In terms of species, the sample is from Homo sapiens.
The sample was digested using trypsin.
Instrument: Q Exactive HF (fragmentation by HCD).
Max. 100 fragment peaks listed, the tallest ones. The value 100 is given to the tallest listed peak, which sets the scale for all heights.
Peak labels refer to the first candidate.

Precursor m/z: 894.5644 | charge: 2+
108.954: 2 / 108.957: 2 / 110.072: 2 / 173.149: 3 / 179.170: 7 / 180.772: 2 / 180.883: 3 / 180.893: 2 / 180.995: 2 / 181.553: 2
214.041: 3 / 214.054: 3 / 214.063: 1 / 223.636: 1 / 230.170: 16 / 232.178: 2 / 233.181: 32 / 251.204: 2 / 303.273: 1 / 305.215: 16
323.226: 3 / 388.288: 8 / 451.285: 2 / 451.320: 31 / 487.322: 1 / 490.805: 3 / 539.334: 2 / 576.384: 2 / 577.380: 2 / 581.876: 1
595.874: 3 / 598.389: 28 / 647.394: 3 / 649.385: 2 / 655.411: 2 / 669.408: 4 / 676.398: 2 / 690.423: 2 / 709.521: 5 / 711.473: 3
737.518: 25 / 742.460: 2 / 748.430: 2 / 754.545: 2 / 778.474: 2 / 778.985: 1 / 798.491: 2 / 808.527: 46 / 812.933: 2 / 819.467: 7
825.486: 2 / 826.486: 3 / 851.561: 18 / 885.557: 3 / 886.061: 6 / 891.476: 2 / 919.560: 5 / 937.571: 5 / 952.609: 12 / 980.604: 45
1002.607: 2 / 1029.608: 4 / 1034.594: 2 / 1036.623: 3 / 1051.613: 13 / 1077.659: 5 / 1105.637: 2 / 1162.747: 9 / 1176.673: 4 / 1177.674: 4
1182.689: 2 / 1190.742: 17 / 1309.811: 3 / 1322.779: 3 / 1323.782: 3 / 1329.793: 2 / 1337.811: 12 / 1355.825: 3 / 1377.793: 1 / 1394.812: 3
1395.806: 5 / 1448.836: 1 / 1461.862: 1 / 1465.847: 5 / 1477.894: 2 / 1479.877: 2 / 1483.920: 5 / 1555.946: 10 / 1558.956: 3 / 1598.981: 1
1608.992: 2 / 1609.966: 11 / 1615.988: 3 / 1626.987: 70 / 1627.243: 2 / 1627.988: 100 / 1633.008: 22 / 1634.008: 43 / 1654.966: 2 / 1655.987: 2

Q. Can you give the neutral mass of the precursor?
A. Mass (neutral) 1787.114 Da, computed as (m/z − 1.00728) × 2.

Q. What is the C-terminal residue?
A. Residue: lysine (K).

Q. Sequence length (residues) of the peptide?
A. Residues: 7.

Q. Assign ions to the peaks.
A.
451.320  y1 +K[TMTpro]
598.389  y2 +F
711.473  y3 +I
808.527  y4 +P
937.571  y5 +E
1051.613  y6 +N
737.518  b1 +[TMTpro]-K[TMTpro]
851.561  b2 +N
980.604  b3 +E
1077.659  b4 +P
539.334  b4++
1190.742  b5 +I
595.874  b5++
1337.811  b6 +F
669.408  b6++
919.560  y5-H2O
1034.594  y6-NH3
709.521  a1
952.609  a3
1162.747  a5
1309.811  a6
885.557  p-H2O++
305.215  tag ion
886.061  p-H2O++ 13C

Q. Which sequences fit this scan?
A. [TMTpro]-K[TMTpro]NEPIFK[TMTpro] (confidence 99%)